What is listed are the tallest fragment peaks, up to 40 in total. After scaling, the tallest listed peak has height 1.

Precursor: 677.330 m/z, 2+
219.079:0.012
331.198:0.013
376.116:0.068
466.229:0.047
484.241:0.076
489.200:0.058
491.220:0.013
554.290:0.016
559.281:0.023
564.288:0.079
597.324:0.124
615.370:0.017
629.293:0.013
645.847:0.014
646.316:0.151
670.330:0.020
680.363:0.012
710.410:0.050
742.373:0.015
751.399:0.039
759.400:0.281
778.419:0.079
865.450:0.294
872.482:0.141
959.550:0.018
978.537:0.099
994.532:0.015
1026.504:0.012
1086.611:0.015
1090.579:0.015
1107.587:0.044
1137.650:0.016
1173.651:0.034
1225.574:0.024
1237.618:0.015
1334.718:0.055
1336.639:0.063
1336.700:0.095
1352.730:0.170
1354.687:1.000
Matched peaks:
564.288	y4
778.419	y5 +K(+86.04)
865.450	y6 +S
978.537	y7 +I
1107.587	y8 +E
554.290	y8²⁺
376.116	b3 +DME
489.200	b4 +I
219.079	a2
Best match: DMEISK(+86.04)NFQR
Chance of being right: 0.90
Lower-ranked matches: none found
Intensity explained: 22%
Cleavages seen: 5 of 9
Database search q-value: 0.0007
Protein match: Dihydrolipoyl dehydrogenase, mitochondrial (Dld, O08749)
Species: Mus musculus
Specificity: one end was not made by the enzyme
Residues the ladder does not order: D1-M2, N7-R10

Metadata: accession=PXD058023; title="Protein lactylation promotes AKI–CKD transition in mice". The sample originates from Mus musculus. Sample conditions: material: kidney. The sample was digested using trypsin. Which instrument? timsTOF Pro. Fragments with a clear isotope pattern were recalculated as singly charged ions.